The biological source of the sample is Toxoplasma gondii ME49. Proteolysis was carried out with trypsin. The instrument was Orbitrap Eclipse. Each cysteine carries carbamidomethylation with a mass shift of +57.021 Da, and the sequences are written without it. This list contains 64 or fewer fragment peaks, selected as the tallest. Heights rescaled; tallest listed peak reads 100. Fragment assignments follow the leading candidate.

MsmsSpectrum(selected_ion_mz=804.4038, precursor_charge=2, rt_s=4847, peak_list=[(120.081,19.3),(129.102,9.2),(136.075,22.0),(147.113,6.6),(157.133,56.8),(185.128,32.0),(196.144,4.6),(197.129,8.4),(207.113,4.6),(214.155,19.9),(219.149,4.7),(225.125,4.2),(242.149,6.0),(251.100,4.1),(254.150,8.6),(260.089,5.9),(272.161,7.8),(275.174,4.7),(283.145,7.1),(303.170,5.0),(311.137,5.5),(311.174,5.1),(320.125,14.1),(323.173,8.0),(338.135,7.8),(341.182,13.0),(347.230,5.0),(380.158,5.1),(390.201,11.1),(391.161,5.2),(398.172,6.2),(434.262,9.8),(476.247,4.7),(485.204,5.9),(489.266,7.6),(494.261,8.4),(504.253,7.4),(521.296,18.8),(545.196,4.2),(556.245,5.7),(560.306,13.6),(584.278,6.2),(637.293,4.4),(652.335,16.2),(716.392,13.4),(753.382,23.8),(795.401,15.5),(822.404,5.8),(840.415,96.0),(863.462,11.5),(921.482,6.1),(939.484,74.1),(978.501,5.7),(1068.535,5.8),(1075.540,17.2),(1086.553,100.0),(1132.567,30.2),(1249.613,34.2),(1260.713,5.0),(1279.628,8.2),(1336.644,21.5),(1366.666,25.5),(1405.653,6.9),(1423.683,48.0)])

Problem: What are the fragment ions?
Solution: y(1) +K = 147.11, y(3) +NE = 390.20, y(4) +V = 489.27, y(5) +A = 560.31, y(7) +GV = 716.39, y(8) +F = 863.46, y(9) +D = 978.50, y(10) +P = 1075.54, y(11) +G = 1132.57, y(12) +F = 1279.63, y(13) +S = 1366.67, b(2) +QI = 242.15, b(4) +SF = 476.25, y(1)-H2O = 129.10, b(2)-NH3 = 225.13, b(3)-H2O = 311.17, a(2) = 214.16, precursor-H2O 2+ = 795.40, internal-DFG = 320.13, immonium F = 120.08

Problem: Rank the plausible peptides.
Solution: QISFGPDFGVAVNEK (0.99)